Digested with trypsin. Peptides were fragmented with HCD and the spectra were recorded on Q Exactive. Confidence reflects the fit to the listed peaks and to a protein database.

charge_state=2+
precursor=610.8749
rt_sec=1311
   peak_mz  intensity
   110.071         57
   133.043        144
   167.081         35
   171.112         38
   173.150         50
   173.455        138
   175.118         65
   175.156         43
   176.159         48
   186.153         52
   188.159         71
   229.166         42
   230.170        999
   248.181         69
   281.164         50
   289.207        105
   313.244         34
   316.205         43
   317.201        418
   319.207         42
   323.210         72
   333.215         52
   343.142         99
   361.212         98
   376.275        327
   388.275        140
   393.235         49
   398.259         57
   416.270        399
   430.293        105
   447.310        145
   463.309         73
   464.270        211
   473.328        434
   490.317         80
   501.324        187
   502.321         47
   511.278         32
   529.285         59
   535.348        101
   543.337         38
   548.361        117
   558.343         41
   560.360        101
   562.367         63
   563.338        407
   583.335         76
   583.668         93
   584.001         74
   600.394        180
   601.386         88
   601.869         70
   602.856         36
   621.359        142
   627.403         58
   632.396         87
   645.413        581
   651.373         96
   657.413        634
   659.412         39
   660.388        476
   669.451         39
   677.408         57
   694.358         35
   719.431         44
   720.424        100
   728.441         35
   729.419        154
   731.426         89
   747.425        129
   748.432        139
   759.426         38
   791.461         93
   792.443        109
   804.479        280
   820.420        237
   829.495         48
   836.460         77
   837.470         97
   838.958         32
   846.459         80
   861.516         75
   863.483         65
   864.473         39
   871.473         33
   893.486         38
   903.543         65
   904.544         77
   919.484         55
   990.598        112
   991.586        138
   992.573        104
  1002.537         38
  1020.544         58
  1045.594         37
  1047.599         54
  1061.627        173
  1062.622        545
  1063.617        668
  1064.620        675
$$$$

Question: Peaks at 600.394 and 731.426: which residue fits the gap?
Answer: The distance between the peaks is 131.032, which fits the residue mass of methionine (M), 131.040.

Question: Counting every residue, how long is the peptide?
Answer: 7 residues long.

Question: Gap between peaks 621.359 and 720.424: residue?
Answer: The residue matching the gap of 99.065 is valine (V), residue mass 99.068.

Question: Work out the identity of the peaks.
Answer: 376.275 = y1 +K[TMT6plex] | 490.317 = y2 +N | 621.359 = y3 +M | 720.424 = y4 +V | 791.461 = y5 +A | 904.544 = y6 +L | 317.201 = b1 +[TMT6plex]-S | 501.324 = b3 +LA | 600.394 = b4 +V | 731.426 = b5 +M | 289.207 = a1 | 473.328 = a3 | 601.869 = prec-H2O²⁺ | 230.170 = whole tag

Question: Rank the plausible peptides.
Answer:
1. [TMT6plex]-SLAVMNK[TMT6plex] - confident

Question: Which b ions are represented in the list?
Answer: b1, b3, b4 and b5.